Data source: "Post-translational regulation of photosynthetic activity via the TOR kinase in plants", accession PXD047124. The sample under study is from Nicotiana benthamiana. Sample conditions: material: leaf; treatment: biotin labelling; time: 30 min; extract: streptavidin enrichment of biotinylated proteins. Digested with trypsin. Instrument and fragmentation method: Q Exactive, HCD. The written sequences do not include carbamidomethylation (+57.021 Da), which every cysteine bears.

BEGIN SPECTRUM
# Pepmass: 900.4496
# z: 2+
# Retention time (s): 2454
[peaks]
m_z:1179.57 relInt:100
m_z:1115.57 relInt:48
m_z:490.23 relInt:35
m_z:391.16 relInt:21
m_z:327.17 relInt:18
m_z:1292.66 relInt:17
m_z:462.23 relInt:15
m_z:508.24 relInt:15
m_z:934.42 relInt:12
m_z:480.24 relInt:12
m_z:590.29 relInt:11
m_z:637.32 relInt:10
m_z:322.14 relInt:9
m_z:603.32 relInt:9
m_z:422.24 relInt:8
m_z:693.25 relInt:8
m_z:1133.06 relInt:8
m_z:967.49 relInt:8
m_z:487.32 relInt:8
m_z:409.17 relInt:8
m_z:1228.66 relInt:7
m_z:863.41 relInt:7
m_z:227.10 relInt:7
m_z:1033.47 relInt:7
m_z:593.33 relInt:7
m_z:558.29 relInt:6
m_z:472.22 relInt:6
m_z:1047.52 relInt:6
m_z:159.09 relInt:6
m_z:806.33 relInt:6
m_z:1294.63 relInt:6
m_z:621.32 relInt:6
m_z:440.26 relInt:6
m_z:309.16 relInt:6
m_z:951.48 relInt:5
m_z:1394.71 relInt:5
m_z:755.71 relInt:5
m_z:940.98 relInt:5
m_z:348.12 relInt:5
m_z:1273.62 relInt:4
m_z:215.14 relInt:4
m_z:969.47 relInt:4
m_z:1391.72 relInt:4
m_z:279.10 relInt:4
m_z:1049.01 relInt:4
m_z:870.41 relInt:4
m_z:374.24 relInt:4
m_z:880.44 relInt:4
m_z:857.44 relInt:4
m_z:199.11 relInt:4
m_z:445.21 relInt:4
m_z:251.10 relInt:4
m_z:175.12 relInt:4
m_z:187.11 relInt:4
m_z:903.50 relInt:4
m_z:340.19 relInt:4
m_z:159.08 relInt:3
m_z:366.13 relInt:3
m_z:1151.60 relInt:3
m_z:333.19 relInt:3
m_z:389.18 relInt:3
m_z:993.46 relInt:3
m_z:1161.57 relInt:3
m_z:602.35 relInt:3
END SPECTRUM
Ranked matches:
#1 TGYSVIPDAM(ox)FDIQVK | 0.99
Theoretical neutral mass: 1798.8811 Da; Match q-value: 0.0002; Precursor neutral mass: 1798.885 Da
Assignments: 159.08 -> b2, 187.11 -> internal-SV, 251.10 -> internal-YS, 322.14 -> b3, 374.24 -> y3, 391.16 -> b4-H2O, 409.17 -> b4, 480.24 -> a5, 487.32 -> y4, 490.23 -> b5-H2O, 508.24 -> b5, 558.29 -> y10-CH4SO²⁺, 590.29 -> y10²⁺, 593.33 -> a6, 602.35 -> y5, 603.32 -> b6-H2O, 621.32 -> b6, 693.25 -> internal-PDAM(ox)FD, 903.50 -> y8-CH4SO, 967.49 -> y8, 1033.47 -> b10-H2O, 1115.57 -> y10-CH4SO, 1179.57 -> y10, 1228.66 -> y11-CH4SO, 1292.66 -> y11, 1391.72 -> y12
Probable co-eluting peptide: YDSAPATDGSGTALGWTVAWKNNYR [z=3] - 175.12 -> y1, 279.10 -> b2, 366.13 -> b3, 880.44 -> y6, 951.48 -> y7, 1151.60 -> y9